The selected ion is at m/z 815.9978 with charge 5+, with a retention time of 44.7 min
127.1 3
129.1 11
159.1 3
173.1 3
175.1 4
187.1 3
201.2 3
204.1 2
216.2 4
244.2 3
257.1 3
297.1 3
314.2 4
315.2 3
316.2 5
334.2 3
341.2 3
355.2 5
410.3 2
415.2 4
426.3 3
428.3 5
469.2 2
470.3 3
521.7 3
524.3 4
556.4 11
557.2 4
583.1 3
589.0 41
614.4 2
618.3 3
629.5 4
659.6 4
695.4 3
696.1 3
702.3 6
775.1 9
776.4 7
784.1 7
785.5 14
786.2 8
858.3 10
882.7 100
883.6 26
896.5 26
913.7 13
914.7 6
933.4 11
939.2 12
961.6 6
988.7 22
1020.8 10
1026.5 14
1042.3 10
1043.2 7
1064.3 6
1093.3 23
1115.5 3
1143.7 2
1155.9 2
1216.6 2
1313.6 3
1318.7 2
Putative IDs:
- GAQGEGNSVSLDFQNSYMSKPDPPPSQSKPATFRPPTR	99%
Formula: C176H271N51O59S
Calculated mass: 4074.9494 Da
Error: +0.8 ppm
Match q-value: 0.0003
Protein: Tight junction protein 1 (Tjp1, P39447)
Order not shown by the fragments: G1-A2, E5-N7, S8-V9, S10-L11, S16-Y17, M18-K20, P21-D22, P25-Q27, S28-R34, P36-T37
Assignments: 882.7 y16²⁺, 896.5 y24³⁺, 1093.3 y29³⁺, 988.7 y18²⁺, 1026.5 y27³⁺, 785.5 y14²⁺, 939.2 y25³⁺, 129.1 b2, 858.3 y23³⁺, 775.1 y21³⁺, 355.2 y3-H2O, 629.5 y11²⁺, 314.2 b4, 175.1 y1, 257.1 b3, 187.1 y3²⁺, 297.1 b4-NH3, 470.3 y4, 1115.5 b12, 614.4 b7

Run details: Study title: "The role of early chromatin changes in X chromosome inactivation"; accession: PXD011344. Origin (species): Mus musculus. Sample details: strain: TX1072 female embryonic stem cell line or derived clone; material: embryonic stem cell nuclear extract; extract: anti-FLAG immunoprecipitation, on-bead digest. Proteolysis was carried out with trypsin. Acquisition details: instrument Orbitrap Fusion, fragmentation HCD. The fragment scans are low resolution (about ±0.5 m/z).